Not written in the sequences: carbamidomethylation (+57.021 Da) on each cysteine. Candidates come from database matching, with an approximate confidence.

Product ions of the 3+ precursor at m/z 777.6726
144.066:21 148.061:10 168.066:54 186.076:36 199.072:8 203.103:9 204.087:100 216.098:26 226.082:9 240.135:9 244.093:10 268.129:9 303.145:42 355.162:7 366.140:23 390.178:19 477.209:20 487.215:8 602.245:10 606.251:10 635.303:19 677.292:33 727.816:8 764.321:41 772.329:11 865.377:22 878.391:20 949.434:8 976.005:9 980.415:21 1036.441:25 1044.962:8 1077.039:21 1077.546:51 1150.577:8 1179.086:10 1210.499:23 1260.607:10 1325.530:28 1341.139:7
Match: NEKDDLYKDSSGNTSAESSHF
Assignment confidence: 0.99
Not ruled out: nothing close
Molecular formula: C96H143N27O41
Theoretical neutral mass: 2329.9935 Da
Precursor error: +1.1 ppm
Share of listed intensity explained: 46%
Backbone bonds with an ion: 15 of 20
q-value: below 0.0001
Neutral mass: 2329.996 Da
Residues the ladder does not order: N1-E2, L6-Y7, G12-N13, H20-F21
Annotation:
- y2, 303.145
- y3, 390.178
- y4, 477.209
- y5, 606.251
- y6, 677.292
- y7, 764.321
- y8, 865.377
- y10, 1036.441
- y12, 1210.499
- y13, 1325.530
- y18++, 980.415
- b2, 244.093
- b4, 487.215
- b5, 602.245
- b7, 878.391
- b2-H2O, 226.082
- b3-NH3, 355.162
- a2, 216.098

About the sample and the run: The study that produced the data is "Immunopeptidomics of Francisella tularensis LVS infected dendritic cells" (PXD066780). The study identifies MHC class II peptides from Francisella tularensis presented by mouse bone marrow-derived dendritic cells infected with the LVS strain or its dsbA deletion mutant, with lipopolysaccharide-stimulated uninfected cells as controls. It also compares the proteomes of in vitro cultured LVS and LVS dsbA mutant bacteria by label-free quantitation. No enzymatic digestion preceded the measurement of these peptides. The instrument in this experiment was Q Exactive.